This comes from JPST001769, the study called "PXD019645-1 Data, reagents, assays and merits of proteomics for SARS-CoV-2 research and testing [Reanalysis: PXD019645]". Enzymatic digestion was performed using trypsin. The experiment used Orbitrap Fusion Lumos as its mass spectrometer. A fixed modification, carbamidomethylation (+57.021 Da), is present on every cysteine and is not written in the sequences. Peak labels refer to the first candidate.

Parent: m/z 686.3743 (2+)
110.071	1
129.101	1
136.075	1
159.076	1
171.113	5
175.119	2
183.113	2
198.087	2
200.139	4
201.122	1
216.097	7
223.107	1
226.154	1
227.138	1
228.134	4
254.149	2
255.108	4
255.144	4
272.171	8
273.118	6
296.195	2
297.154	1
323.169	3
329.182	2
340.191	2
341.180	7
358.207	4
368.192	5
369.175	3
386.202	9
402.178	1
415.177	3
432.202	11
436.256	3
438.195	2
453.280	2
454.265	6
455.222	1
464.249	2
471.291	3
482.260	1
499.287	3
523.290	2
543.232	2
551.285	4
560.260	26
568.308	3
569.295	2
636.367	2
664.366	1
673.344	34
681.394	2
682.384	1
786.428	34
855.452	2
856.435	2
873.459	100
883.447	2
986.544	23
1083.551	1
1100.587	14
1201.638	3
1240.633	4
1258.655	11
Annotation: 175.119 = y1+ +R; 272.171 = y2+ +P; 432.202 = y3+ +C; 560.260 = y4+ +Q; 673.344 = y5+ +I; 786.428 = y6+ +L; 873.459 = y7+ +S; 986.544 = y8+ +L; 1201.638 = y10+ +TN; 1258.655 = y11+ +G; 171.113 = b2+ +IG; 386.202 = b4+ +TN; 499.287 = b5+ +L; 255.144 = y2-NH3+; 415.177 = y3-NH3+; 543.232 = y4-NH3+; 855.452 = y7-H2O+; 856.435 = y7-NH3+; 254.149 = b3-H2O+; 368.192 = b4-H2O+; 369.175 = b4-NH3+; 482.260 = b5-NH3+; 568.308 = b6-H2O+; 569.295 = b6-NH3+; 681.394 = b7-H2O+; 1083.551 = b10-NH3+; 358.207 = a4+; 471.291 = a5+; 159.076 = internal GT; 183.113 = internal LS-H2O; 198.087 = internal TN-H2O; 200.139 = internal NL-CO; 201.122 = internal LS; 216.097 = internal TN; 228.134 = internal NL; 255.108 = internal GTN-H2O; 273.118 = internal GTN; 329.182 = internal TNL; 402.178 = internal IQC
Match: IGTNLSLIQCPR 99%
Theoretical neutral mass: 1370.7340 Da | Error: +0.0 ppm | Bonds covered: 10 of 11 | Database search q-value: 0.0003 | Precursor neutral mass: 1370.734 Da | Order not fixed by the main ion series: T3-N4